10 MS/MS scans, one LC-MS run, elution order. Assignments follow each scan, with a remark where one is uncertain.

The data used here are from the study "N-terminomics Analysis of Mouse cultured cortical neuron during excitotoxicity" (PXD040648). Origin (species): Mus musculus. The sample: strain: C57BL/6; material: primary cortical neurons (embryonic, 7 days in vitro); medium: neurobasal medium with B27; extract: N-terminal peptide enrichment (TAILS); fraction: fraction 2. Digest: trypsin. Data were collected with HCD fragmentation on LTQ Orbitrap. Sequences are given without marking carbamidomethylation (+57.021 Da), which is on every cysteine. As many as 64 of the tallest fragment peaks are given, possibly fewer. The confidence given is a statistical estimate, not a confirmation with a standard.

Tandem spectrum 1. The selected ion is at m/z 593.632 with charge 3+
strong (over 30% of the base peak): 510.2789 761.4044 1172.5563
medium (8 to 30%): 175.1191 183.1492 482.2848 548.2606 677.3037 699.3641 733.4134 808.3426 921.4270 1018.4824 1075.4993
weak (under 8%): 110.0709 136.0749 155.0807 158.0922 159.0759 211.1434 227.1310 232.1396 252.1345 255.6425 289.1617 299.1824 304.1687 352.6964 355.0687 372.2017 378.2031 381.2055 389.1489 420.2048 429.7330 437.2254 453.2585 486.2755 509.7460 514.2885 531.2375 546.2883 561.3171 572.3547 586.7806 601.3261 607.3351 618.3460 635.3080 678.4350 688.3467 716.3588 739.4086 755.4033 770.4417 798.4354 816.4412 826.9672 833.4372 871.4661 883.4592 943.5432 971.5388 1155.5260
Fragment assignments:
m/z 155.08: GP internal
m/z 158.09: y1-NH3
m/z 175.12: y1
m/z 183.15: PL-CO internal
m/z 211.14: PL internal
m/z 227.13: b5++
m/z 232.14: y2
m/z 252.13: GPP internal
m/z 255.64: b6++
m/z 289.16: y3
m/z 299.18: b3
m/z 304.17: b7++
m/z 352.70: b8++
m/z 372.20: b9-H2O++
m/z 381.21: b9++
m/z 389.15: MEQ internal
m/z 420.20: y4
m/z 429.73: b10++
m/z 453.26: b5
m/z 482.28: a6
m/z 486.28: b11++
m/z 509.75: y9++
m/z 510.28: b6
m/z 531.24: y5-NH3
m/z 548.26: y5
m/z 586.78: y11++
m/z 607.34: b7
m/z 635.31: y12++
m/z 677.30: y6
m/z 733.41: a9
m/z 761.40: b9
m/z 808.34: y7
m/z 921.43: y8
m/z 943.54: a11
m/z 971.54: b11
m/z 1018.48: y9
m/z 1075.50: y10
m/z 1155.53: y11-NH3
m/z 1172.56: y11
Candidates: {"R(+28.03)GGPGGPPGPLMEQMGGR": 0.85}
Backbone bonds with an ion: 14 of 17
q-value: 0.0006
Protein match: RNA-binding protein EWS (Ewsr1, Q61545)
Position in protein: 614-631
Precursor neutral mass: 1777.874 Da

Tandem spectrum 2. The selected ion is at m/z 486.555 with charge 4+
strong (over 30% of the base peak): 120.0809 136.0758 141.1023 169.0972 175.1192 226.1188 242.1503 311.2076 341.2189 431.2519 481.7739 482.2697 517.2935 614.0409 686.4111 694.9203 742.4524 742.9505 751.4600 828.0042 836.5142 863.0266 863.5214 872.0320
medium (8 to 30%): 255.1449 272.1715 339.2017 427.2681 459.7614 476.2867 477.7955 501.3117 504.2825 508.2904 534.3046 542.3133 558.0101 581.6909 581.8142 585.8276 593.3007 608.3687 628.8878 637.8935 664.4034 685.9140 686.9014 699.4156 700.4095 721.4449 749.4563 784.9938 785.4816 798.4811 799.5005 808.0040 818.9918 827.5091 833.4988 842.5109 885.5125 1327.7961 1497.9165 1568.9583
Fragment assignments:
m/z 141.10: PA-CO internal
m/z 169.10: PA internal
m/z 175.12: y1
m/z 226.12: PAG internal
m/z 242.15: QI internal
m/z 339.20: PAGI internal
m/z 341.22: ILN internal
m/z 501.31: y13+++
m/z 558.01: y15+++
m/z 581.69: y16+++
m/z 614.04: y17+++
m/z 628.89: y11-H2O++
m/z 637.89: y11++
m/z 685.91: y12-H2O++
m/z 686.41: y12-NH3++
m/z 694.92: y12++
m/z 742.45: y13-H2O++
m/z 742.95: y13-NH3++
m/z 751.46: y13++
m/z 808.00: y14++
m/z 827.51: y15-H2O++
m/z 828.00: y15-NH3++
m/z 836.51: y15++
m/z 863.03: y16-H2O++
m/z 863.52: y16-NH3++
m/z 872.03: y16++
Candidates: {"(+32.06)-APAGILNGK(+32.06)LVSAQIRDR": 0.40}
Precursor neutral mass: 1942.191 Da

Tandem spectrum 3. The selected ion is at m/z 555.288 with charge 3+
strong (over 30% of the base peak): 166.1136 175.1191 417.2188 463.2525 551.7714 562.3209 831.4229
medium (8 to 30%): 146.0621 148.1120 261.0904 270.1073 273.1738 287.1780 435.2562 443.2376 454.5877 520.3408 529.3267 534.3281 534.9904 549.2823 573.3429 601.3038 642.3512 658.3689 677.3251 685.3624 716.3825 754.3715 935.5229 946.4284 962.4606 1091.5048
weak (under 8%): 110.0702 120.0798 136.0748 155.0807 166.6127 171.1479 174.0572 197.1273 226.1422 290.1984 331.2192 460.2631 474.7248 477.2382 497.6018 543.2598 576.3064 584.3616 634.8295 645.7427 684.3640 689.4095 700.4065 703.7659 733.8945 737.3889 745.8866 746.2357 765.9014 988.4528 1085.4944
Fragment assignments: no assignments
Candidates: no peptide assigned
Precursor neutral mass: 1662.842 Da

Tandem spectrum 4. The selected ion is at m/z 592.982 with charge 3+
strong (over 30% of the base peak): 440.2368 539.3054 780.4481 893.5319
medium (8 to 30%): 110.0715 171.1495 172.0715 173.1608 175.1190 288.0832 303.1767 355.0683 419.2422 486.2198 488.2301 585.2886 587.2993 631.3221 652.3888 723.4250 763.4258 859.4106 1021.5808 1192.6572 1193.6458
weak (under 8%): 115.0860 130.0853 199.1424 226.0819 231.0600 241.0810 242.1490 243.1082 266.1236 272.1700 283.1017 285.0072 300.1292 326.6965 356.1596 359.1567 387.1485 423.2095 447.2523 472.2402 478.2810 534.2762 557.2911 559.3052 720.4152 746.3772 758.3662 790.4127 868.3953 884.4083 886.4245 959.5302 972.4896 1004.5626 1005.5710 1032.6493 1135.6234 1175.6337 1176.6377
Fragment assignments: no assignments
Candidates: unknown
Precursor neutral mass: 1775.924 Da

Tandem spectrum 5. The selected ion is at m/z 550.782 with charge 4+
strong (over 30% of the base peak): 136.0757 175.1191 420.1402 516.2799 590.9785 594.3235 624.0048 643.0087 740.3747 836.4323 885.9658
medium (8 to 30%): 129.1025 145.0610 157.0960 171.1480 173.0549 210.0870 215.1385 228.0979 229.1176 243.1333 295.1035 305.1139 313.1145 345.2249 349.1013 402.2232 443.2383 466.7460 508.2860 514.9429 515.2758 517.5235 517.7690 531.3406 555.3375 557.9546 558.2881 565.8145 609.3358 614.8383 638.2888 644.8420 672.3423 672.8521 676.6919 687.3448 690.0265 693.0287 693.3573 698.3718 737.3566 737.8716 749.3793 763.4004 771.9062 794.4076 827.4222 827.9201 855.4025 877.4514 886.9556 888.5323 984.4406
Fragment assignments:
m/z 129.10: GV-CO internal
m/z 136.08: imm. Y
m/z 145.06: a2
m/z 157.10: GV internal
m/z 173.05: b2
m/z 175.12: y1
m/z 229.12: VE internal
m/z 313.11: b4-H2O
m/z 345.22: y3
m/z 508.29: y4
m/z 514.94: y12+++
m/z 515.28: y12+++ isotope
m/z 557.95: y13+++
m/z 558.29: y13+++ isotope
m/z 590.98: y14+++
m/z 609.34: y5
m/z 624.00: y15+++
m/z 643.01: y16+++
m/z 676.69: y17+++
m/z 698.37: y11++
m/z 740.37: y6
m/z 763.40: y12-NH3++
m/z 771.91: y12++
m/z 827.42: y13-H2O++
m/z 827.92: y13-NH3++
m/z 836.43: y13++
m/z 855.40: y7
m/z 877.45: y14-NH3++
m/z 885.97: y14++
m/z 984.44: y8
Candidates: {"DGTGVVEFVR(+14.02)K(+14.02)EDMTYAVR": 0.60, "DGTGVVEFVRK(+14.02)E(+14.02)DMTYAVR": 0.20}
Too few site-determining ions to place the modification firmly.
Precursor neutral mass: 2199.099 Da

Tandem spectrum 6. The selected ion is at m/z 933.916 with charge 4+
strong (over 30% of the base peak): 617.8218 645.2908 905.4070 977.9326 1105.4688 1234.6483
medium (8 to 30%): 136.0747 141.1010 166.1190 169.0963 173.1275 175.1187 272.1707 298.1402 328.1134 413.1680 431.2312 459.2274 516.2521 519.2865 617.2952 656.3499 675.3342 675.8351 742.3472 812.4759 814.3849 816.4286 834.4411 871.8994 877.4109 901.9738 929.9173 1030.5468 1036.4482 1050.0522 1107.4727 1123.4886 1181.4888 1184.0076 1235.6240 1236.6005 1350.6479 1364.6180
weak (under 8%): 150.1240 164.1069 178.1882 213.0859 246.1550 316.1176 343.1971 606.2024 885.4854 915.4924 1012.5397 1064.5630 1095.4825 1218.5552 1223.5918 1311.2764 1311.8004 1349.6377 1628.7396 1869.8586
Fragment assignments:
m/z 136.07: imm. Y
m/z 175.12: y1
m/z 246.16: y2
m/z 298.14: PAE internal
m/z 328.11: DPD internal
m/z 343.20: EK(+28.03)G internal
m/z 413.17: PAED internal
m/z 519.29: y5
m/z 606.20: PDDYD internal
m/z 617.82: y11++
m/z 656.35: y6
m/z 675.33: y12++
m/z 675.84: y12++ isotope
m/z 812.48: y7
m/z 814.38: y14++
m/z 871.90: y15++
m/z 929.92: b16-NH3++
m/z 977.93: y17++
m/z 1012.54: y9-H2O
m/z 1030.55: y9
m/z 1107.47: b9-H2O
m/z 1184.01: y21++
m/z 1234.65: y11
m/z 1349.64: y12
m/z 1350.65: y12 isotope
Candidates: {"(+28.03)-M(+15.99)EK(+28.03)GEPYMSIQPAEDPDDYDDGFSMK(+28.03)HTATAR": 0.30, "(+28.03)-MEK(+28.03)GEPYM(+15.99)SIQPAEDPDDYDDGFSMK(+28.03)HTATAR": 0.10}
Too few site-determining ions to place the modification firmly.
Precursor neutral mass: 3731.635 Da

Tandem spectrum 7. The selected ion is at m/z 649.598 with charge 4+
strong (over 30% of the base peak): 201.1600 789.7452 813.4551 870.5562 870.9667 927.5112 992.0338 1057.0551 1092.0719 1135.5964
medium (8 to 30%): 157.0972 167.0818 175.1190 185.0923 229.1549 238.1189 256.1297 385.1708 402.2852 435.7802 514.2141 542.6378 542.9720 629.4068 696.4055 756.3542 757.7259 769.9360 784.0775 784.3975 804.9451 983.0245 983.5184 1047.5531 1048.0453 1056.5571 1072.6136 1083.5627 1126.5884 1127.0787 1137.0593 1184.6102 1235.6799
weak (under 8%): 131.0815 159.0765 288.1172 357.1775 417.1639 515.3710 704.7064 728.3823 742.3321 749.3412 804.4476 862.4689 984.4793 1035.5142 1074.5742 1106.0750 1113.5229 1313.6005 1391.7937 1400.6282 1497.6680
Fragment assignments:
m/z 131.08: SA-CO internal
m/z 157.10: PS-CO internal
m/z 159.08: SA internal
m/z 167.08: PS-H2O internal
m/z 175.12: y1
m/z 185.09: PS internal
m/z 201.16: a2
m/z 229.15: b2
m/z 238.12: PSA-H2O internal
m/z 256.13: PSA internal
m/z 288.12: SAE internal
m/z 357.18: DLQ internal
m/z 385.17: PSAE internal
m/z 402.29: y3
m/z 417.16: SAEE internal
m/z 435.78: y7++
m/z 514.21: PSAEE internal
m/z 515.37: y4
m/z 542.64: y13+++
m/z 542.97: y13+++ isotope
m/z 629.41: y5
m/z 696.41: y11++
m/z 704.71: y17+++
m/z 728.38: y18+++
m/z 769.94: y12++
m/z 789.75: y20+++
m/z 804.45: y13-H2O++
m/z 804.95: y13-NH3++
m/z 813.46: y13++
m/z 870.56: y7
m/z 870.97: y14++
m/z 927.51: y15++
m/z 983.02: y16-H2O++
m/z 983.52: y16-NH3++
m/z 992.03: y16++
m/z 1047.55: y17-H2O++
m/z 1048.05: y17-NH3++
m/z 1056.56: y17++
m/z 1057.06: y17++ isotope
m/z 1072.61: y9
m/z 1083.56: y18-NH3++
m/z 1092.07: y18++
m/z 1126.59: y19-H2O++
m/z 1127.08: y19-NH3++
m/z 1135.60: y19++
m/z 1235.68: y10
m/z 1391.79: y11
Candidates: {"(+28.03)-TVPSAEELDSFK(+28.03)YSDLQNLAK(+28.03)R": 0.90}
Backbone bonds with an ion: 17 of 21
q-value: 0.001
Protein match: Nucleolar and spindle-associated protein 1 (Nusap1, Q9ERH4)
Position in protein: 2-23
Precursor neutral mass: 2594.363 Da

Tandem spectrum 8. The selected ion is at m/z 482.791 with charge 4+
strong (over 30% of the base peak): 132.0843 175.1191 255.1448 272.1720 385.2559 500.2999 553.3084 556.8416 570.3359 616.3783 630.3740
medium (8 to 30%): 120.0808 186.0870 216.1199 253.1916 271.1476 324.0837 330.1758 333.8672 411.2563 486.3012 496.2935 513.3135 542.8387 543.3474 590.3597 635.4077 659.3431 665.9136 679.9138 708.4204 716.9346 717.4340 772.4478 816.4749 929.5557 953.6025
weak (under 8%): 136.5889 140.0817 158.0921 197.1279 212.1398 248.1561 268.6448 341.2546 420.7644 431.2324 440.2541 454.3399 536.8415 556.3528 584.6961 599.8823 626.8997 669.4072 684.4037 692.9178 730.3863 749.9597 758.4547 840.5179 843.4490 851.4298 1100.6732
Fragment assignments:
m/z 120.08: imm. F
m/z 132.08: a1
m/z 136.59: y2++
m/z 158.09: y1-NH3
m/z 175.12: y1
m/z 186.09: GQ internal
m/z 216.12: b3++
m/z 255.14: y2-NH3
m/z 272.17: y2
m/z 330.18: b5++
m/z 333.87: b8+++
m/z 341.25: AIK(+28.03) internal
m/z 385.26: y3
m/z 431.23: b3
m/z 454.34: AIK(+28.03)L internal
m/z 496.29: y4-NH3
m/z 500.30: b8++
m/z 513.31: y4
m/z 543.35: y9++
m/z 553.31: y5-NH3
m/z 556.84: b9++
m/z 570.34: y5
m/z 590.36: y15+++
m/z 599.88: y10++
m/z 626.90: y11-NH3++
m/z 630.37: b10++
m/z 635.41: y11++
m/z 659.34: b5
m/z 669.41: y6
m/z 679.91: b11++
m/z 684.40: y12-NH3++
m/z 692.92: y12++
m/z 708.42: b12++
m/z 730.39: b6
m/z 772.45: b13++
m/z 816.47: y7
m/z 929.56: y8
Candidates: {"(+28.03)-MK(+28.03)DLDAIK(+28.03)LFVGQIPR": 0.90}
Backbone bonds with an ion: 14 of 15
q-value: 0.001
Protein match: CUGBP, Elav-like family member 5 (Celf5, A0A5F8MPH2)
Position in protein: 1-16
Precursor neutral mass: 1927.135 Da

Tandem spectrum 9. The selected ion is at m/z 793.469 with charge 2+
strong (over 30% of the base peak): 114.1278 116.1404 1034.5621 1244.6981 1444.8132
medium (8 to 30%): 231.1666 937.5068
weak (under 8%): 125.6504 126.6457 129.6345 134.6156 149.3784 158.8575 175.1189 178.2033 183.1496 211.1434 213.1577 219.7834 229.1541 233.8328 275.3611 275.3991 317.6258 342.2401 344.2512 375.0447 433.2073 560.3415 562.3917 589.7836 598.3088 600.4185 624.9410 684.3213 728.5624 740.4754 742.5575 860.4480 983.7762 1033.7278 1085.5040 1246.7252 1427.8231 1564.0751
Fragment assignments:
m/z 114.13: a1
m/z 175.12: y1
m/z 211.14: b2-H2O
m/z 229.15: b2
m/z 342.24: b3
m/z 433.21: PTFS internal
m/z 937.51: y8
m/z 1034.56: y9
m/z 1244.70: y11
m/z 1444.81: y13
Candidates: {"(+28.03)-ISLPLPTFSSLNLR": 0.40}
Precursor neutral mass: 1584.923 Da

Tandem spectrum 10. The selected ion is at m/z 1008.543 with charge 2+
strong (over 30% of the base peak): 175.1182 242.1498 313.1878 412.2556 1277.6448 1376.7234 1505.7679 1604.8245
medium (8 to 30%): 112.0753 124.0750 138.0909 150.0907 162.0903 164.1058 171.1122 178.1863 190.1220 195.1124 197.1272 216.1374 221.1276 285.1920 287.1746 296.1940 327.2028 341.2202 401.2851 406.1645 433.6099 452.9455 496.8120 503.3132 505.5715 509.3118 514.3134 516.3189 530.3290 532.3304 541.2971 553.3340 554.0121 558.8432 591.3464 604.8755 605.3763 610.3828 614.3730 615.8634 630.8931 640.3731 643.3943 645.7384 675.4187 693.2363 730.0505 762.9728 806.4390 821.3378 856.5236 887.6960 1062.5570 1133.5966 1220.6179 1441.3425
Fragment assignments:
m/z 171.11: AV internal
m/z 175.12: y1
m/z 242.15: b3
m/z 285.19: a4
m/z 313.19: b4
m/z 341.22: AVAV internal
m/z 401.29: y3
m/z 412.26: b5
m/z 530.33: y4
m/z 640.37: b7
m/z 806.44: y6
m/z 1062.56: y8
m/z 1133.60: y9
m/z 1220.62: y10
m/z 1277.64: y11
m/z 1376.72: y12
m/z 1505.77: y13
m/z 1604.82: y14
Candidates: {"AAVAVVEVGSAQQFEELLR": 0.99}
Backbone bonds with an ion: 13 of 18
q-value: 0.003
Protein match: Glutaredoxin-3 (Glrx3, Q9CQM9)
Position in protein: 11-29
Precursor neutral mass: 2015.071 Da